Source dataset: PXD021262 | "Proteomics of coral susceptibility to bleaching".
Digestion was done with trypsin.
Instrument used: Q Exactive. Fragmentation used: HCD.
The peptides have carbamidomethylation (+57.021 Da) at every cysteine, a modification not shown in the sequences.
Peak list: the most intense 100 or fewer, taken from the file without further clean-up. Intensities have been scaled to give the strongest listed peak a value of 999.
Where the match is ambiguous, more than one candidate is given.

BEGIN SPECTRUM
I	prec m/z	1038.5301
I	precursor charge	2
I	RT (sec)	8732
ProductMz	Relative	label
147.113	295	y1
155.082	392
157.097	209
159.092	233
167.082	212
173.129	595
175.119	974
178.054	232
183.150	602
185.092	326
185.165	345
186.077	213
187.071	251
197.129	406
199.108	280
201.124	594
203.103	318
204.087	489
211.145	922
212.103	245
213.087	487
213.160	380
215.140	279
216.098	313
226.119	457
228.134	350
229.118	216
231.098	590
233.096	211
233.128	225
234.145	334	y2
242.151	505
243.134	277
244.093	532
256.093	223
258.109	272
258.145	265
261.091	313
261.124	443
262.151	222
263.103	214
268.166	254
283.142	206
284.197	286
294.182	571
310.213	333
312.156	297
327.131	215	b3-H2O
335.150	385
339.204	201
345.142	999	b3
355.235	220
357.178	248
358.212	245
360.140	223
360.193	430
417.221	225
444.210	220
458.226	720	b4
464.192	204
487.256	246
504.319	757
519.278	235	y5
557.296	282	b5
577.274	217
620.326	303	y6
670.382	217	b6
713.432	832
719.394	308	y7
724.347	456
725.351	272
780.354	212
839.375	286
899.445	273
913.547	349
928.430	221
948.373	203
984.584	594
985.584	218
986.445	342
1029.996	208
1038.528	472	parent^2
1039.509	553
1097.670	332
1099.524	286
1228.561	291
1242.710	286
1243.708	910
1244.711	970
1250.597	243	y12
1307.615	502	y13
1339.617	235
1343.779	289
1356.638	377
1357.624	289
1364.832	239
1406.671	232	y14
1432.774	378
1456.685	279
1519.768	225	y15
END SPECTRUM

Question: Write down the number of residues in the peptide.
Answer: Residue count: 20.

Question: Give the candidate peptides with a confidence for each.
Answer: TDQIVIVGDQSSNVTGEVSK (near certain, 99%)